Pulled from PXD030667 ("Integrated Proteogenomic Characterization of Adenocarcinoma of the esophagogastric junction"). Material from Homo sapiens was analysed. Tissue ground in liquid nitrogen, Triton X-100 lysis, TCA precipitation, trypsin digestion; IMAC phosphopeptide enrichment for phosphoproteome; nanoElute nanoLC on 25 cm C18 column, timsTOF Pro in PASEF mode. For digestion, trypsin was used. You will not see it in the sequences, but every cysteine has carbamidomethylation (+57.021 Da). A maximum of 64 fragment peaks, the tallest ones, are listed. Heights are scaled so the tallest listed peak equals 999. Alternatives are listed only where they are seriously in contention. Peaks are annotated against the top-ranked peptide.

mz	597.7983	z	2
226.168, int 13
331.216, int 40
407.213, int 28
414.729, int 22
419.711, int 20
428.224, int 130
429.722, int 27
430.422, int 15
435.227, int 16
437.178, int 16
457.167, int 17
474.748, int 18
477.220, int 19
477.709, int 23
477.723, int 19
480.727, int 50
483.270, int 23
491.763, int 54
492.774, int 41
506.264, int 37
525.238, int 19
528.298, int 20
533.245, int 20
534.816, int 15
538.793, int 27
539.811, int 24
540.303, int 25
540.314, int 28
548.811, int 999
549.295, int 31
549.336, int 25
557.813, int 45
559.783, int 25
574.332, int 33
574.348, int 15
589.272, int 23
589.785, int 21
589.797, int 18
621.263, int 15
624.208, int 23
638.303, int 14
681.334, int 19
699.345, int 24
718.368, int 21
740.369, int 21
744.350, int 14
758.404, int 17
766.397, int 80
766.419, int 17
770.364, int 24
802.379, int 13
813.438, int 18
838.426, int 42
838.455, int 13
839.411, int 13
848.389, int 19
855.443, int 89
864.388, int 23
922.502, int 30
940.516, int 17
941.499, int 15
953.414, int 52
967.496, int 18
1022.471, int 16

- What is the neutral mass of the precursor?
  The neutral mass is 1193.582 Da, from (m/z − 1.00728) × 2.

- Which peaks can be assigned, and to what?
  331.216 -> y(2), 574.348 -> y(4), 953.414 -> y(7), 477.220 -> y(7)²⁺, 621.263 -> b(5), 864.388 -> b(7), 758.404 -> y(6)-H3PO4, 855.443 -> y(7)-H3PO4, 428.224 -> y(7)-H3PO4²⁺, 766.419 -> b(7)-H3PO4, 922.502 -> b(8)-H3PO4, 548.811 -> prec-H3PO4²⁺, 477.723 -> y(7)²⁺+i

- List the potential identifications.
  LKPS(+79.97)DKDRR
Probability correct: 99%
Alternatives: none in contention

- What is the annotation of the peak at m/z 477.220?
  m/z: 477.220 | Ion: y(7)²⁺ | Description: the last 7 residues (PSDKDRR), charge 2+

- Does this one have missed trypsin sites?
  2, on the C-terminal side of K6 and R8.

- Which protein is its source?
  Protein kinase C alpha type (PRKCA, P17252), residues 231 to 239.